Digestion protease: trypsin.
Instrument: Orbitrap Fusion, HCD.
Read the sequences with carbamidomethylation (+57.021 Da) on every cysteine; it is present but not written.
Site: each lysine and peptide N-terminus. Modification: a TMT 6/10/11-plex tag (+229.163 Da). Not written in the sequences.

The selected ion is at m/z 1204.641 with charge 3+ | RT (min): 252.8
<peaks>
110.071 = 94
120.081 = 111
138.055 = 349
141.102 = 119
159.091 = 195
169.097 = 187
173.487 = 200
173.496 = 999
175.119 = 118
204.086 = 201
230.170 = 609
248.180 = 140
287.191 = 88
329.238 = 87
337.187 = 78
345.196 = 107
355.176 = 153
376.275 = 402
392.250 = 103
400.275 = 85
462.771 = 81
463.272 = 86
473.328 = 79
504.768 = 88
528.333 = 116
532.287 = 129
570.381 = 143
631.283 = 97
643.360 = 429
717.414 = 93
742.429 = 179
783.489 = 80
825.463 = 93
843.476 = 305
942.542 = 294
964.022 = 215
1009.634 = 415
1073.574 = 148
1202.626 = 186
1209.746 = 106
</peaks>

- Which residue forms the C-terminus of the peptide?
  Lysine (K)

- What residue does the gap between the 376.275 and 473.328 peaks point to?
  The two peaks differ by 97.053; this matches proline (P), residue mass 97.053.

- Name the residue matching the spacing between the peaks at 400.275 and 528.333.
  Gap 128.058: glutamine (Q), residue mass 128.059.

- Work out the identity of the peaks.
  y1 at 376.275, y2 at 473.328, y3 at 570.381, y7 at 1009.634, y9 at 1209.746, b1 at 287.191, b2 at 400.275, b3 at 528.333, b4 at 643.360, b5 at 742.429, b6 at 843.476, b7 at 942.542, b9 at 1202.626, b6-H2O at 825.463, PA-CO internal at 141.102, PA internal at 169.097, PAPA internal at 337.187, PAW internal at 355.176, PAWFE internal at 631.283, imm(F) at 120.081, imm(W) at 159.091, cleaved tag at 230.170

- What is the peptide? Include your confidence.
  GLQDVTVMEPAPAWFECELSIPSVRPPK, 0.99